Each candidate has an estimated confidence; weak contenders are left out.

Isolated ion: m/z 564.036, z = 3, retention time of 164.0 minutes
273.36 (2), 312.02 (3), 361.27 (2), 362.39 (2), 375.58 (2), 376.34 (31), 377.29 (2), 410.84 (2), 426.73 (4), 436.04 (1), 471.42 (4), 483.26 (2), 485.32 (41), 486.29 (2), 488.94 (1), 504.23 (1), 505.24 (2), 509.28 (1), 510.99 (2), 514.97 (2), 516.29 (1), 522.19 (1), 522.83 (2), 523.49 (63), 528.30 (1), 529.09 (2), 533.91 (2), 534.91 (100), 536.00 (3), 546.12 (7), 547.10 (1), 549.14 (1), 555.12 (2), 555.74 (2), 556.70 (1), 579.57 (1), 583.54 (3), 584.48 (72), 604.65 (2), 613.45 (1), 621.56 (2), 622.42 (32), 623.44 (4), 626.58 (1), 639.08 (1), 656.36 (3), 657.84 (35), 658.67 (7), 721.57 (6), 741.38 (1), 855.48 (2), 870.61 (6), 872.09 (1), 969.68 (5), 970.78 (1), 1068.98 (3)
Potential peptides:
#1 [+229.1629]-LALLTEVVVFK[+229.1629]	firm
Elemental formula: C76[13C]8H142N14[15N]2O19
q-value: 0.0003
Protein: Nucleolar complex-associated protein 3 (PAPYR_877, A0ABQ8UT17)
Residues: 51-61
Species: Paratrimastix pyriformis
Measured neutral mass: 1689.086 Da
Order not shown by the fragments: L1-E6
Annotation:
y(4)^2 361.27
y(1) 376.34
y(1)+i 377.29
y(5)^2 410.84
b(7)^2 485.32
y(2) 523.49
b(8)^2 534.91
b(9)^2 584.48
y(3) 622.42
y(3)+i 623.44
b(10)^2 657.84
y(4) 721.57
b(6) 870.61
b(7) 969.68
b(7)+i 970.78

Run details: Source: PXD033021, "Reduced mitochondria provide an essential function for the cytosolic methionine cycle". Organism of origin: Paratrimastix pyriformis. Sample details: material: cells; tmt channels: differential centrifugation subcellular fractions (LOPIT). Enzymatic digestion was performed using trypsin. Peptides were fragmented with CID and the spectra were recorded on Orbitrap Fusion. Expect fragment mass errors of up to 0.5 m/z.